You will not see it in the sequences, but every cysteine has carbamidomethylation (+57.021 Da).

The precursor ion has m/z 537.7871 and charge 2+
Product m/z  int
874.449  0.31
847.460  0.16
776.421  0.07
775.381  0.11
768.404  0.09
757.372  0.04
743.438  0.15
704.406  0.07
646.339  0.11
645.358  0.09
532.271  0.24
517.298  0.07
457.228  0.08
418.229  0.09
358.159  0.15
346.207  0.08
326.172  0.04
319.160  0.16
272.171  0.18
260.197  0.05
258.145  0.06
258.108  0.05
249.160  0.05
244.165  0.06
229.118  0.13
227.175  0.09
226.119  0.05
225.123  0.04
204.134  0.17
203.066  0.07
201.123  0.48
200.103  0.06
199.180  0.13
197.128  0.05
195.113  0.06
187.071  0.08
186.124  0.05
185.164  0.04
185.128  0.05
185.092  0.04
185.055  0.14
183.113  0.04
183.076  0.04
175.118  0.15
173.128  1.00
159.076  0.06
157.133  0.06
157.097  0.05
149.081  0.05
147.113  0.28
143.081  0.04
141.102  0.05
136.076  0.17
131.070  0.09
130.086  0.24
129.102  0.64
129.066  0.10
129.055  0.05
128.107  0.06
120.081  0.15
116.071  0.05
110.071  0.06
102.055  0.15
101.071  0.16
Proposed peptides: {"TVVEEVVDGK": "high"}
Formula: C46H79N11O18 | Calculated monoisotopic mass: 1073.5605 Da | Precursor mass error: -0.8 ppm | Bond coverage: 8 of 9 | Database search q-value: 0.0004 | Protein match: Keratin, type I cytoskeletal 20 (Krt20, Q9D312) | Location: 409-418 | Precursor neutral mass: 1073.560 Da
Fragment annotation: [(147.113, "y1"), (204.134, "y2"), (319.160, "y3"), (418.229, "y4"), (517.298, "y5"), (646.339, "y6"), (775.381, "y7"), (874.449, "y8"), (201.123, "b2"), (129.102, "y1-H2O"), (130.086, "y1-NH3"), (186.124, "y2-H2O"), (757.372, "y7-H2O"), (183.113, "b2-H2O"), (173.128, "a2"), (358.159, "int(VEE)"), (457.228, "int(VVEE)"), (102.055, "imm E")]

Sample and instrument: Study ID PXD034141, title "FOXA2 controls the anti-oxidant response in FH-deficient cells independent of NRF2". Species of origin: Mus musculus. Sample details: strain: Fh1-/- clone 1 cell line; material: cells; genotype: Fh1 knockout; time: 48 hours culture; extract: RIME immunoprecipitation, on-bead tryptic digest. Cleaved with trypsin. MS2 spectra: HCD, acquired on Q Exactive HF.